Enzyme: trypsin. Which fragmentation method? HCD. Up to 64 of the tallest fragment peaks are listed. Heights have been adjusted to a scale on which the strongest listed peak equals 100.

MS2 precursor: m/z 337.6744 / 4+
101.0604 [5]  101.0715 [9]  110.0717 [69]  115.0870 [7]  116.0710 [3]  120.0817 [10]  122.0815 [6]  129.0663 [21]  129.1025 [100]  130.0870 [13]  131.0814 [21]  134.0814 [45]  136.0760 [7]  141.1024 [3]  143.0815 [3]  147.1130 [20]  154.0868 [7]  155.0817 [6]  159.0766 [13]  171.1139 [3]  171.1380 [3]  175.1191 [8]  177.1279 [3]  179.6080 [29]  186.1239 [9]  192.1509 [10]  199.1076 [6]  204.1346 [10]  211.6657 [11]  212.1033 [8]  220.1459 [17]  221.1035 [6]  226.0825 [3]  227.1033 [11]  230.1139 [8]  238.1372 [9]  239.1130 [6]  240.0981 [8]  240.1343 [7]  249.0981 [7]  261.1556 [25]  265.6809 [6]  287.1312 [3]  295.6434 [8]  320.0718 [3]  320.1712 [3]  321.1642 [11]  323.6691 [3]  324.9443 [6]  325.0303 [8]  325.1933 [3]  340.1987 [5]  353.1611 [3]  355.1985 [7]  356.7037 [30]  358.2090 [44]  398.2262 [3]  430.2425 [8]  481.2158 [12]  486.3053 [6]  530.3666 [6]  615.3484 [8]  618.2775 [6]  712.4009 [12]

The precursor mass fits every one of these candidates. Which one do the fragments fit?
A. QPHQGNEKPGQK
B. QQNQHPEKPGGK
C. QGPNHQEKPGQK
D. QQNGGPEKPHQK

(B)
Matched b and y ion counts: 1 for A, 11 for B, 1 for C and 1 for D.

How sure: 0.99
What each peak is:
101.07	a_1
110.07	imm(H)
129.10	y_1-H2O
130.09	y_1-NH3
131.08	y_3^2+
147.11	y_1
155.08	int. PG
179.61	y_4^2+
186.12	y_2-H2O
199.11	int. PE-CO
204.13	y_2
212.10	int. PGG
227.10	int. PE
238.14	y_7^3+
239.11	b_2-H2O
240.10	b_2-NH3
261.16	y_3
340.20	y_4-H2O
353.16	b_3-H2O
355.20	int. PEK
356.70	y_7^2+
358.21	y_4
481.22	b_4-H2O
486.31	y_5
615.35	y_6
618.28	b_5-H2O
712.40	y_7